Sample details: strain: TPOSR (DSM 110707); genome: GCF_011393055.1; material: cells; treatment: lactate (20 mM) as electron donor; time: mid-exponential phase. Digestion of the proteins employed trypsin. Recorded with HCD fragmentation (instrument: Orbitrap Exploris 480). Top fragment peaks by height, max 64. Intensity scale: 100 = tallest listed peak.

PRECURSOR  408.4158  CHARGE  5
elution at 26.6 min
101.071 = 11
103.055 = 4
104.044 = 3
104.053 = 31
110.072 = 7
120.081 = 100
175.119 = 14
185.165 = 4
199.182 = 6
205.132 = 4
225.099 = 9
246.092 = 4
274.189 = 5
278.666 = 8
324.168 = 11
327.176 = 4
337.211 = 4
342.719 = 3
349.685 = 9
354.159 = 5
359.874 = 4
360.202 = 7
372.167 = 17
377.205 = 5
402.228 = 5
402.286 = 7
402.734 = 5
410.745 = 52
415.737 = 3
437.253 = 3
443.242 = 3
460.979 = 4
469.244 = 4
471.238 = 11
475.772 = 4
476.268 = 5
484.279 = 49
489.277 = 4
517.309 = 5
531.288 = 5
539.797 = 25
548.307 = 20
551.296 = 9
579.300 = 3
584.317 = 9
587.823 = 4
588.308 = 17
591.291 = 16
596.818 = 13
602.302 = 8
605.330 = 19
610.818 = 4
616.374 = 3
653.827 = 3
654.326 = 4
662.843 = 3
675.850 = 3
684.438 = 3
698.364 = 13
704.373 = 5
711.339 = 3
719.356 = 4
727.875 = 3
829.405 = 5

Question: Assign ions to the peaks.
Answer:
m/z 175.119: y1
m/z 274.189: y2
m/z 402.286: y3
m/z 517.309: y4
m/z 337.211: y5^2+
m/z 410.745: y6^2+
m/z 484.279: y7^2+
m/z 548.307: y8^2+
m/z 605.330: y9^2+
m/z 727.875: y11^2+
m/z 372.167: b3
m/z 471.238: b4
m/z 584.317: b5
m/z 698.364: b6
m/z 349.685: b6^2+
m/z 829.405: b7
m/z 402.228: y6-NH3^2+
m/z 475.772: y7-NH3^2+
m/z 539.797: y8-NH3^2+
m/z 596.818: y9-NH3^2+
m/z 719.356: y11-NH3^2+
m/z 354.159: b3-H2O
m/z 443.242: a4
m/z 225.099: int SH
m/z 246.092: int NM
m/z 324.168: int SHV
m/z 437.253: int SHVI
m/z 101.071: immonium Q
m/z 104.053: immonium M
m/z 110.072: immonium H
m/z 120.081: immonium F

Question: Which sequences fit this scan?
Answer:
1) FSHVINMNQFFRDKVR (99%)